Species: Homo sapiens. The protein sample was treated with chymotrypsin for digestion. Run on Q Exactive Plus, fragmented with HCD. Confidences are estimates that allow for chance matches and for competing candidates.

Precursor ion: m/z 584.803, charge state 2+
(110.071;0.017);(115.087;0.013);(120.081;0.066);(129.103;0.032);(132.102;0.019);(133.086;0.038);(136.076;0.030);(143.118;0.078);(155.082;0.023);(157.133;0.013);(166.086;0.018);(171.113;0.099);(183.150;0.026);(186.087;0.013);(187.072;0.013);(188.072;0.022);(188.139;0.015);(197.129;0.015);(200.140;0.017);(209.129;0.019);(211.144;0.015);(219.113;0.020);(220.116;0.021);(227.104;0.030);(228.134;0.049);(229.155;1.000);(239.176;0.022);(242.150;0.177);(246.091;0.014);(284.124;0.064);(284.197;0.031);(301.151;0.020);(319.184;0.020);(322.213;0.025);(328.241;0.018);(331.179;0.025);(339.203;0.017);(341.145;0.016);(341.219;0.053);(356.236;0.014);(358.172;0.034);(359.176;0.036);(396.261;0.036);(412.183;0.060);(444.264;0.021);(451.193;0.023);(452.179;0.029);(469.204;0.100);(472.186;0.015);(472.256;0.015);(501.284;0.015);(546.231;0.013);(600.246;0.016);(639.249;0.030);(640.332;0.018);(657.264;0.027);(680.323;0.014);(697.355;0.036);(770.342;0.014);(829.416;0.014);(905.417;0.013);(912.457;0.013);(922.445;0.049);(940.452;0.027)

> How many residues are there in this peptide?
12 amino acid residues.

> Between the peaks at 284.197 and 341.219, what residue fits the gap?
Observed difference: 57.022. Matching residue: glycine (G). Residue mass: 57.021.

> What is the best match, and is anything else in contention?
GLLGMGPEGQPL
Confidence: near certain
Other contenders: none found

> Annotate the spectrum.
  229.155 y2
  171.113 b2
  143.118 a2
  284.124 internal-GPE
  412.183 internal-PEGQ
  341.219 b4
  922.445 b10-H2O
  359.176 internal-LGMG
  697.355 y7
  284.197 b3
  227.104 internal-PE
  940.452 b10
  155.082 internal-GP
  444.264 a5
  132.102 y1
  640.332 y6
  339.203 y3-H2O
  341.145 internal-GPEG
  211.144 y2-H2O
  472.256 b5
  680.323 y7-NH3
  246.091 internal-GMG
  187.072 internal-EG
  186.087 internal-GQ
  912.457 a10